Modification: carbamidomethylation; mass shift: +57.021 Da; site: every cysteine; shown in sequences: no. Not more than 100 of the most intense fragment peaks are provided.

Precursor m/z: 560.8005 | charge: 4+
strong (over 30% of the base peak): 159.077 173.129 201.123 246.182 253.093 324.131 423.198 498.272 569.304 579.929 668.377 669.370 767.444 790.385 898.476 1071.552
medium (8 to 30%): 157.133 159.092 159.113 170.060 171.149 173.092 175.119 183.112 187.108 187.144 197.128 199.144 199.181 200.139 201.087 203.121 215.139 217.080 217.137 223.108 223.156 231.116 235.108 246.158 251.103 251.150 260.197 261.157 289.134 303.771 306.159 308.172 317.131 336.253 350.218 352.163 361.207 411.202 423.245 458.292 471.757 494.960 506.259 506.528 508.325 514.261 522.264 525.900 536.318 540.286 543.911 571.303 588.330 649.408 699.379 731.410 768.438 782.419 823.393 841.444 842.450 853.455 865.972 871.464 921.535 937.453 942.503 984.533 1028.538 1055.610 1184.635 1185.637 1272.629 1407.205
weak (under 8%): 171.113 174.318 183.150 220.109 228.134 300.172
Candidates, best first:
1. SAISVVHLYTAAEMVVAHDVK	fairly high, 90%
Modifications: none
Calculated mass: 2239.1671 Da
Mass error: +2.6 ppm
Share of listed intensity explained: 29%
Bonds covered: 9 of 20
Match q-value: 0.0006
Measured neutral mass: 2239.173 Da
Order not fixed by the main ion series: S1-A2, I3-A12, V20-K21
Peak annotations:
y6+ 668.38
y5+ 569.30
y7+ 767.44
b2+ 159.08
int AHD 324.13
y2+ 246.18
y8+ 898.48
y4+ 498.27
int VAHD 423.20
y3+ 361.21
int HDV 352.16
int VHL 350.22
y9++ 514.26
int VAH 308.17

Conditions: Apparently 1 µg total protein injected on a Q Exactive with a 12 cm column at room temperature; acetic acid may have been used in extraction. Proteins were cut into peptides with trypsin. Frag. method: HCD.